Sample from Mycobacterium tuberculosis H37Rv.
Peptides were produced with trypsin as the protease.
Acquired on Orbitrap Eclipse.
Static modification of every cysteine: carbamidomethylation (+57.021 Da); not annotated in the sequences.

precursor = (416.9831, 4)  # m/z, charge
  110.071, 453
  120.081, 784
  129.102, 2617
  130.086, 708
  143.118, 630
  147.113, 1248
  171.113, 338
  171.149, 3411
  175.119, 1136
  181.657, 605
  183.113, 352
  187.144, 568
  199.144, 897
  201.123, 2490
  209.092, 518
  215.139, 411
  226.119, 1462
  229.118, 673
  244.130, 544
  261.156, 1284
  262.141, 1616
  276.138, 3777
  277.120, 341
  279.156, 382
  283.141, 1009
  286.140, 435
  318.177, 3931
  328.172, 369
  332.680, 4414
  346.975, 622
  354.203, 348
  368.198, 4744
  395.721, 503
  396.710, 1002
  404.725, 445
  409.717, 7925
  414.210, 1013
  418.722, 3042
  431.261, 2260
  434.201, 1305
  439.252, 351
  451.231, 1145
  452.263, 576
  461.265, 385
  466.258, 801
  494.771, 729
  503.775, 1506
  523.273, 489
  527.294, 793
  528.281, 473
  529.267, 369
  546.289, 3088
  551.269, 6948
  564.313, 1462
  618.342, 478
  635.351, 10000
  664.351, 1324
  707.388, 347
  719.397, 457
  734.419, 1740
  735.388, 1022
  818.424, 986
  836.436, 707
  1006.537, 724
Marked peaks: 147.11 is y(1) +K, 261.16 is y(2) +N, 318.18 is y(3) +G, 431.26 is y(4) +L, 546.29 is y(5) +D, 414.21 is b(3) +RQE, 551.27 is b(4) +H, 276.14 is b(4)++, 664.35 is b(5) +L, 332.68 is b(5)++, 735.39 is b(6) +A, 368.20 is b(6)++, 836.44 is b(7) +T, 418.72 is b(7)++, 1006.54 is b(9) +LG, 503.78 is b(9)++, 129.10 is y(1)-H2O, 130.09 is y(1)-NH3, 244.13 is y(2)-NH3, 528.28 is y(5)-H2O, 529.27 is y(5)-NH3, 818.42 is b(7)-H2O, 409.72 is b(7)-H2O++, 466.26 is b(8)-H2O++, 494.77 is b(9)-H2O++, 523.27 is a(4), 143.12 is internal LG-CO, 171.11 is internal LG, 187.14 is internal TL-CO, 201.12 is internal LD-CO, 215.14 is internal TL, 229.12 is internal LD, 286.14 is internal GLD, 110.07 is immonium H
Top hit: RQEHLATLGLDLGNK
Est. probability: 0.99
Also possible: none close
Formula: C71H121N23O23; Calculated monoisotopic mass: 1663.9006 Da; Mass error: +1.6 ppm; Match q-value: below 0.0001; Organism: Mycobacterium tuberculosis; Stretches of unproven order: R1-E3, L8-G9
Likely interfering peptide: VVALFER (2+), giving 175.12 is y(1), 199.14 is b(2), 451.23 is y(3), 564.31 is y(4), 635.35 is y(5), 734.42 is y(6)